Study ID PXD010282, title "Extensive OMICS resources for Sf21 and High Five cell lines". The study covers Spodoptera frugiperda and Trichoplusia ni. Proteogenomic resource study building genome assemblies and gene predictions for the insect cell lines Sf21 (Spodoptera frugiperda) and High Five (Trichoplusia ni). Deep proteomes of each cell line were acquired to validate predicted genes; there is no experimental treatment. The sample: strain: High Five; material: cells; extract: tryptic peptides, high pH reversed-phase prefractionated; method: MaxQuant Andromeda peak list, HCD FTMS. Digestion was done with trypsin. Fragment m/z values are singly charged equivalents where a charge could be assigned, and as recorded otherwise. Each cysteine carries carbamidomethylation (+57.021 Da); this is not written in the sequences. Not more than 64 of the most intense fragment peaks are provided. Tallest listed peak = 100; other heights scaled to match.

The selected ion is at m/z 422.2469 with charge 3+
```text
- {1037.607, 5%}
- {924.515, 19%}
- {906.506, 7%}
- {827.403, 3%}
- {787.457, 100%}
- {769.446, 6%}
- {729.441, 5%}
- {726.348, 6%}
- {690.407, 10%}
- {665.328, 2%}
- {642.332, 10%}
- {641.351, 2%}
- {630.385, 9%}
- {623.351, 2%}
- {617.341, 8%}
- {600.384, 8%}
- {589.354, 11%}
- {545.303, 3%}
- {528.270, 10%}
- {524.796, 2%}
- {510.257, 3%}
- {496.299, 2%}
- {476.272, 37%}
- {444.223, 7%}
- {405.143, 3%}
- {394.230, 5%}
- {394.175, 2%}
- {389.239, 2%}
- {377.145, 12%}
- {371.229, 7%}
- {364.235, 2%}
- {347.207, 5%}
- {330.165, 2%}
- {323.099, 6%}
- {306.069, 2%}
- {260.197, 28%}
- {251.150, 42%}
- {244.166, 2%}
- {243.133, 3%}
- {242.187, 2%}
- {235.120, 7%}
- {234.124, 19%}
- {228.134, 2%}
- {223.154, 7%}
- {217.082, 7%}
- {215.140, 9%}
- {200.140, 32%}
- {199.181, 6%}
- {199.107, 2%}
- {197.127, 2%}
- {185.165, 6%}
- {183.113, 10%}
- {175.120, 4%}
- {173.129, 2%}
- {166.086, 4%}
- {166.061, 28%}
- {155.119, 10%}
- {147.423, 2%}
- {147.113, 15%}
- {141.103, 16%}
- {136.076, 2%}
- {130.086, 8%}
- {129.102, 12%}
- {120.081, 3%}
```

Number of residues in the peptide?
11 residues.

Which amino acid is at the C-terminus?
K, that is, lysine.

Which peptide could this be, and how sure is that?
NIIHPTISEIK, probability 99%

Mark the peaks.
129.102 [y1-H2O] | 130.086 [y1-NH3] | 147.113 [y1] | 197.127 [internal TI-H2O] | 199.107 [internal PT] | 200.140 [a2] | 215.140 [internal TI] | 217.082 [internal SE] | 223.154 [internal IH-CO] | 228.134 [b2] | 235.120 [internal HP] | 242.187 [y2-H2O] | 243.133 [internal EI] | 251.150 [internal IH] | 260.197 [y2] | 330.165 [internal ISE] | 364.235 [internal IIH] | 371.229 [y3-H2O] | 389.239 [y3] | 394.230 [y7++] | 476.272 [y4] | 528.270 [internal PTISE] | 589.354 [y5] | 641.351 [internal PTISEI] | 690.407 [y6] | 769.446 [y7-H2O] | 787.457 [y7] | 906.506 [y8-H2O] | 924.515 [y8] | 1037.607 [y9]

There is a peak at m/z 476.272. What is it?
Identity of m/z 476.272: y4 - the last 4 residues (SEIK), charge 1+.